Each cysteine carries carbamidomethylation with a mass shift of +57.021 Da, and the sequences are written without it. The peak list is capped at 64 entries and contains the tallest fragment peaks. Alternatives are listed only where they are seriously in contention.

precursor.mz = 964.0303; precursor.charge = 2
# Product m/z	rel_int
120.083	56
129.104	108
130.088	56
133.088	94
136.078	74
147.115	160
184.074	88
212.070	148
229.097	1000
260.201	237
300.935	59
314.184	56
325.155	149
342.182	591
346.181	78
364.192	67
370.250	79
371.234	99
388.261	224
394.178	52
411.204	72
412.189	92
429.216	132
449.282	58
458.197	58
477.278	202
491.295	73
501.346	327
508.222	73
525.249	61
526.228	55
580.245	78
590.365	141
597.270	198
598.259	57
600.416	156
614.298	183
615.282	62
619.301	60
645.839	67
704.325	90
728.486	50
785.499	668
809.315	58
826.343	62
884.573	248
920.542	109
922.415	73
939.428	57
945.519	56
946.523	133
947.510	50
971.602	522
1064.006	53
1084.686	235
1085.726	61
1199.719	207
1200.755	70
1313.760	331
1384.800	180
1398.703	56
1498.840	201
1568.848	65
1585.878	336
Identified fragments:
- y1, 147.12
- y2, 260.20
- y3, 388.26
- y4, 501.35
- y5, 600.42
- y7, 785.50
- y8, 884.57
- y9, 971.60
- y10, 1084.69
- y11, 1199.72
- y12, 1313.76
- y13, 1384.80
- y14, 1498.84
- y15, 1585.88
- b2, 229.10
- b3, 342.18
- b4, 429.22
- b6, 614.30
- y1-H2O, 129.10
- y1-NH3, 130.09
- y3-H2O, 370.25
- y3-NH3, 371.23
- y15-NH3, 1568.85
- b2-NH3, 212.07
- b3-NH3, 325.16
- b4-H2O, 411.20
- b4-NH3, 412.19
- b5-H2O, 525.25
- b5-NH3, 526.23
- b6-NH3, 597.27
- b8-NH3, 826.34
- b9-NH3, 939.43
- a3, 314.18
Proposed sequence: NNLSNANDLSVGQVLQLK
Confidence: almost certain
Monoisotopic mass: 1926.0171 Da; Error: +15.0 ppm; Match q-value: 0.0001; Measured neutral mass: 1926.046 Da

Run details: The peptides come from proteins digested with trypsin. Acquisition: HCD on Q Exactive HF-X.